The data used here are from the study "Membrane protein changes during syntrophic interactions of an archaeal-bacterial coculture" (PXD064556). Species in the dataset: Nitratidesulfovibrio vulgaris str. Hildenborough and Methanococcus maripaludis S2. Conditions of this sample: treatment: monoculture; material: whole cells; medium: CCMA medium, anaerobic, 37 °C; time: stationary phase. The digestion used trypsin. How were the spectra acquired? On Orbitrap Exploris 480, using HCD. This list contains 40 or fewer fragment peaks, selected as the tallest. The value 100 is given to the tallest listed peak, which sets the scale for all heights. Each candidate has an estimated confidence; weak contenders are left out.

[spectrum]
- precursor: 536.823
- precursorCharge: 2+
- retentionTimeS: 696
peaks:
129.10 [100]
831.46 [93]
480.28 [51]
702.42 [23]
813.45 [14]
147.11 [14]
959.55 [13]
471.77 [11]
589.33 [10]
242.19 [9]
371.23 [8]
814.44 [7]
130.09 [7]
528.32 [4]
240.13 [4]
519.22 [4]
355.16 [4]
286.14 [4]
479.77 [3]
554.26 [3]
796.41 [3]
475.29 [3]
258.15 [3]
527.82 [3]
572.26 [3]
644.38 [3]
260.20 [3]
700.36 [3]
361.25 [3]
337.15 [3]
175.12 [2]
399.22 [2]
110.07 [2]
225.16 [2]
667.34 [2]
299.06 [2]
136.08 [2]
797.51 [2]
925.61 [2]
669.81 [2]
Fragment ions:
mz,ion
147.11,y1 +K
260.20,y2 +L
361.25,y3 +T
475.29,y4 +N
589.33,y5 +N
702.42,y6 +L
831.46,y7 +E
959.55,y8 +K
480.28,y8 2+
242.19,b2 +IK
371.23,b3 +E
813.45,b7
129.10,y1-H2O
130.09,y1-NH3
814.44,y7-NH3
471.77,y8-NH3 2+
225.16,b2-NH3
527.82,parent-H2O 2+
240.13,int KE-H2O
258.15,int KE
Proposed sequence: IKELNNTLK [99%]
PTMs: none; Calculated monoisotopic mass: 1071.6288 Da; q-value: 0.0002; Order not shown by the fragments: none